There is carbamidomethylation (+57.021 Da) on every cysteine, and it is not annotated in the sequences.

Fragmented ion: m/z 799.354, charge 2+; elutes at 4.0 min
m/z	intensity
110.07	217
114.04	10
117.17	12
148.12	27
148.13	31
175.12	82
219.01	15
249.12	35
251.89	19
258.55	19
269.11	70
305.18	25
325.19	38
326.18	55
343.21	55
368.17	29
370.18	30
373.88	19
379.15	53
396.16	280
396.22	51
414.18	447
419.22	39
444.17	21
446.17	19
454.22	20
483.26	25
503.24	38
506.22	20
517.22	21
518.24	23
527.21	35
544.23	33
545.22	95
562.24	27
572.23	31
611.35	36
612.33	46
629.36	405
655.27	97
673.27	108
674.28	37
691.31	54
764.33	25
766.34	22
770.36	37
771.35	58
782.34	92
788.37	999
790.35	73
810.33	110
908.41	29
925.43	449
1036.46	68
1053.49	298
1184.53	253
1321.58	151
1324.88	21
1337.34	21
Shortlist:
1. EFHMQHPSTCPAR [0.99]
PTMs: only the fixed ones
Chemical formula: C67H100N22O20S2
Monoisotopic mass: 1596.6926 Da
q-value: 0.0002
Fragment matches:
110.07	217	immonium H
114.04	10	none
117.17	12	none
148.12	27	none
148.13	31	none
175.12	82	y(1)
219.01	15	none
249.12	35	a(2)
251.89	19	none
258.55	19	none
269.11	70	HM internal
305.18	25	none
325.19	38	none
326.18	55	y(3)-NH3
343.21	55	y(3)
368.17	29	none
370.18	30	none
373.88	19	none
379.15	53	none
396.16	280	b(3)-H2O
396.22	51	none
414.18	447	b(3)
419.22	39	none
444.17	21	none
446.17	19	PSTC internal
454.22	20	none
483.26	25	none
503.24	38	y(4)
506.22	20	none
517.22	21	a(4)
518.24	23	y(9)-H2O++
527.21	35	b(4)-H2O
544.23	33	FHMQ internal
545.22	95	b(4)
562.24	27	none
572.23	31	none
611.35	36	none
612.33	46	none
629.36	405	none
655.27	97	b(5)-H2O
673.27	108	b(5)
674.28	37	y(6)-NH3
691.31	54	y(6)
764.33	25	none
766.34	22	none
770.36	37	y(7)-H2O
771.35	58	y(7)-NH3
782.34	92	a(6)
788.37	999	y(7)
790.35	73	p-H2O++
810.33	110	b(6)
908.41	29	y(8)-NH3
925.43	449	y(8)
1036.46	68	y(9)-NH3
1053.49	298	y(9)
1184.53	253	y(10)
1321.58	151	y(11)
1324.88	21	none
1337.34	21	none

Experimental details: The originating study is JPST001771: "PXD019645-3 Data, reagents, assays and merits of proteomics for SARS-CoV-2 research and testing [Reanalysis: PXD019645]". Enzyme: trypsin. Spectra were acquired on Orbitrap Fusion Lumos.